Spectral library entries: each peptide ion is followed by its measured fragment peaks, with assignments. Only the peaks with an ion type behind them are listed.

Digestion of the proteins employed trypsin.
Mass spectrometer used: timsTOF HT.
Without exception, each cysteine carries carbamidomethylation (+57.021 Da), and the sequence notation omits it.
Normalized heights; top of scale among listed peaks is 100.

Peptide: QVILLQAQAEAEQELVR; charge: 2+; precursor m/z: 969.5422
324.190 2 "b3-NH3+"
326.244 1 "internal VIL"
341.220 5 "b3+"
387.266 2 "y3+"
437.277 5 "b4-NH3+"
454.305 8 "b4+"
516.311 3 "y4+"
539.391 3 "a5+"
550.361 5 "b5-NH3+"
567.387 14 "b5+"
627.334 2 "y5-NH3+"
644.374 4 "y5+"
695.447 14 "b6+"
749.462 2 "b7-NH3+"
766.490 6 "b7+"
773.413 3 "y6+"
799.432 1 "y14++"
844.454 9 "y7+"
855.971 2 "y15++"
877.508 2 "b8-NH3+"
894.547 4 "b8+"
960.537 6 "precursor-H2O++"
965.574 3 "b9+"
973.486 2 "y8+"
974.496 2 "y8+ iso1"
1044.532 9 "y9+"
1172.600 4 "y10+"
1243.626 7 "y11+"
1371.695 2 "y12+"
1938.068 100 "precursor+"
How sure: very strong